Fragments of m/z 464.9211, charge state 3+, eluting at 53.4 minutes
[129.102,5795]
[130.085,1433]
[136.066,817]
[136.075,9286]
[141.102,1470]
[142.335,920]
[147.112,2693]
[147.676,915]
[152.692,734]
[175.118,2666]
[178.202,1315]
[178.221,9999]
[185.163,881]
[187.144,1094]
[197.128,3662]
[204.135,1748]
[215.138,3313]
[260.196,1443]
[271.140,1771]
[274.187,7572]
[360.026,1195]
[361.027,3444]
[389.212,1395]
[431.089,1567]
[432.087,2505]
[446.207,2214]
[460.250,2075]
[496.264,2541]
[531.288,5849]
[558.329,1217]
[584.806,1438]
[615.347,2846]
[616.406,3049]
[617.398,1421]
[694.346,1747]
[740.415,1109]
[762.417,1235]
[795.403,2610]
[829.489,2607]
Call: EILK(gg)TYAADVR (prob. 99%)
Elemental formula: C61H101N17O20; Monoisotopic mass: 1391.7409 Da; Precursor error: +0.4 ppm; Matched intensity: 36%; Bond coverage: 7 of 10; Order not fixed by the main ion series: E1-K4
Explained peaks: [(136.075, "Y immonium"), (175.118, "y1"), (215.138, "a2"), (274.187, "y2"), (389.212, "y3"), (460.250, "y4"), (531.288, "y5"), (694.346, "y6"), (795.403, "y7")]

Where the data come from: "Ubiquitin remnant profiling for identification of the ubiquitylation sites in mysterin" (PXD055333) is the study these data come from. Organism(s): Homo sapiens. Digestion was done with trypsin. Spectra were acquired by HCD fragmentation; the instrument was Orbitrap Fusion Lumos.